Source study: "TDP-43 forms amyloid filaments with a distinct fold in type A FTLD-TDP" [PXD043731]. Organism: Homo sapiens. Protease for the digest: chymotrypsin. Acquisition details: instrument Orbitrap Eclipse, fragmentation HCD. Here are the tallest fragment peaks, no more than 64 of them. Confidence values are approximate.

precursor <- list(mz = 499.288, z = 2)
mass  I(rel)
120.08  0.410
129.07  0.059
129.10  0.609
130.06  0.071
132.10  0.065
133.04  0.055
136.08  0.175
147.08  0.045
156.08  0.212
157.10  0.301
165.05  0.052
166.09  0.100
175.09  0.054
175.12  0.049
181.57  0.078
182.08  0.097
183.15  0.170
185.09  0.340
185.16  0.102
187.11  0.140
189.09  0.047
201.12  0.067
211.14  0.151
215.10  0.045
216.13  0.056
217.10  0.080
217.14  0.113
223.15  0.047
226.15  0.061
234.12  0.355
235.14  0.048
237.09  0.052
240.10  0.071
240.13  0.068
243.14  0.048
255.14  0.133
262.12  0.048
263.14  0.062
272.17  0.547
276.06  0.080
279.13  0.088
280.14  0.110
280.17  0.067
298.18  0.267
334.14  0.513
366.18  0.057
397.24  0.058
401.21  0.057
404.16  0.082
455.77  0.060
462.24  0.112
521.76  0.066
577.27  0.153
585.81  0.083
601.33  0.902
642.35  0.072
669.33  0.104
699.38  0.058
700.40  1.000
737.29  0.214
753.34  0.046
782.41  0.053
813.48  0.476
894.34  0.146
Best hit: SPIVTVEPR [99%]
Elemental formula: C44H76N12O14 | Bonds covered: 7 of 8 | Precursor neutral mass: 996.561 Da | Peptide ends: one end was not made by the enzyme
Matched peaks: a2 = 157.10, y1 = 175.12, int. PI-CO = 183.15, b2 = 185.09, int. VT = 201.12, int. PI = 211.14, y2-NH3 = 255.14, y2 = 272.17, b3-H2O = 280.17, b3 = 298.18, b4 = 397.24, y3 = 401.21, y8^2 = 455.77, y5 = 601.33, y6 = 700.40, y7 = 813.48